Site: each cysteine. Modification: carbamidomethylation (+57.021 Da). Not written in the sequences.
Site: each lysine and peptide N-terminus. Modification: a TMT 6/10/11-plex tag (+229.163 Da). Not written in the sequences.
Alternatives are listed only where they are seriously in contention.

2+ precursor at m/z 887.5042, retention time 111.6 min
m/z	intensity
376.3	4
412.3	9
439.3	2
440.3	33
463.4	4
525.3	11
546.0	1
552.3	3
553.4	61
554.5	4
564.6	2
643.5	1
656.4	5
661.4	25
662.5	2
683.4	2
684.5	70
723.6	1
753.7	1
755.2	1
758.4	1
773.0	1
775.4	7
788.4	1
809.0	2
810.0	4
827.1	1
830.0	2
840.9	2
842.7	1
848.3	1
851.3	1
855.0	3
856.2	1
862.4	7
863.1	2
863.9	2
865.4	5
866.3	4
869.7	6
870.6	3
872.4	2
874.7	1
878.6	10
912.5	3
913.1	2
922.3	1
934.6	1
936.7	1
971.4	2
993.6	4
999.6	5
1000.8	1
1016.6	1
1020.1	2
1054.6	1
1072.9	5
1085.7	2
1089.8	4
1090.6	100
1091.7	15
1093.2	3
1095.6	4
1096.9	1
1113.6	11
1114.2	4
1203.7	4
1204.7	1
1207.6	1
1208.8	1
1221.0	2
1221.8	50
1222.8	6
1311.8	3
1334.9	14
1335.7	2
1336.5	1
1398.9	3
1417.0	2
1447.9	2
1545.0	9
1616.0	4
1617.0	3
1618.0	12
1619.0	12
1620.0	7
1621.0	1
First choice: PLIMPMSNPTSK
Estimated probability: 99%
Other contenders: none in contention
Modifications: only the fixed ones | Formula: C73[13C]8H138N16[15N]2O21S2 | Error: +0.2 ppm | Intensity explained: 76% | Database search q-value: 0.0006
Annotation:
- 1090.6: y8
- 684.5: b4
- 553.4: b3
- 1221.8: y9
- 440.3: b2
- 661.4: y4
- 1091.7: y8 M+1
- 1334.9: y10
- 1113.6: b8
- 525.3: a3
- 878.6: precursor-H2O++
- 412.3: a2
- 775.4: y5
- 862.4: y6
- 1222.8: y9 M+1
- 999.6: b7
- 656.4: a4
- 463.4: y2
- 993.6: y7
- 376.3: y1
- 554.5: b3 M+1
- 1203.7: y9-H2O
- 1095.6: b8-H2O
- 1398.9: b11
- 912.5: b6
- 1311.8: b10
- 1447.9: y11
- 1085.7: a8
- 1335.7: y10 M+1
- 662.5: y4 M+1
- 1204.7: y9-H2O M+1

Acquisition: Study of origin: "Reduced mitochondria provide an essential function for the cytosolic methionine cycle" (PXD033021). Sample from Paratrimastix pyriformis. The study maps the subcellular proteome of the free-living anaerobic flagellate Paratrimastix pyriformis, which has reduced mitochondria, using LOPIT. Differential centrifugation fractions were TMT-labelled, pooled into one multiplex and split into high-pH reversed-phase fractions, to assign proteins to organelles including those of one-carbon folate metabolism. Experimental condition: material: cells; tmt channels: differential centrifugation subcellular fractions (LOPIT). Digestion enzyme: trypsin. Fragmentation: CID; instrument: Orbitrap Fusion. Fragment tolerance: 0.5 m/z.